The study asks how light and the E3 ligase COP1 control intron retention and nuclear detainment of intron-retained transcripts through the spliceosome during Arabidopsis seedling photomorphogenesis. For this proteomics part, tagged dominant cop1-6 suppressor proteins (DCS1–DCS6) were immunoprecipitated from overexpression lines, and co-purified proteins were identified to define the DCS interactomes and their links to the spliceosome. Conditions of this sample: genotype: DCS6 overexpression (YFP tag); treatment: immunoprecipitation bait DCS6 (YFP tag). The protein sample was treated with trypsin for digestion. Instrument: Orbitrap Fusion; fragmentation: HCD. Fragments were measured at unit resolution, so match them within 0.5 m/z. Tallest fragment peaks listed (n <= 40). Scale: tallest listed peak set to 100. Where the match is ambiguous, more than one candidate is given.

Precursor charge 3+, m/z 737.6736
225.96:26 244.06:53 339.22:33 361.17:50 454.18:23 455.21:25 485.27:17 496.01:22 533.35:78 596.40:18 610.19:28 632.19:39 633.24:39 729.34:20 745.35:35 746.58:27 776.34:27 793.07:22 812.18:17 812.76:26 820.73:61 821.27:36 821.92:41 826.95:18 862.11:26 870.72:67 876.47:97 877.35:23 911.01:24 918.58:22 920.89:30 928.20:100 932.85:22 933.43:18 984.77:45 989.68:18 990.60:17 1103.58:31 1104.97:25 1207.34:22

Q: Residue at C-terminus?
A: Arginine, i.e. R.

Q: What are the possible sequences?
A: ENIDVGNDNHNIMLVGDGER
Certainty: confident

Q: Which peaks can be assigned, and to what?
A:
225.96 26 ?
244.06 53 b2
339.22 33 b3-18
361.17 50 y3
454.18 23 b4-18
455.21 25 b4-17
485.27 17 ?
496.01 22 ?
533.35 78 y5
596.40 18 ?
610.19 28 b6-18
632.19 39 y6
633.24 39 ?
729.34 20 ?
745.35 35 y7
746.58 27 ?
776.34 27 ?
793.07 22 ?
812.18 17 ?
812.76 26 ?
820.73 61 y15^2+
821.27 36 ?
821.92 41 ?
826.95 18 ?
862.11 26 ?
870.72 67 y16^2+
876.47 97 y8
877.35 23 y8 13C
911.01 24 ?
918.58 22 ?
920.89 30 ?
928.20 100 y17^2+
932.85 22 ?
933.43 18 ?
984.77 45 y18^2+
989.68 18 y9
990.60 17 ?
1103.58 31 y10
1104.97 25 ?
1207.34 22 ?

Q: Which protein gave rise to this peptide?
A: Probable pectinesterase/pectinesterase inhibitor 33 (PME33, Q9STY3), residues 321 to 340 (shared; other genes: 2).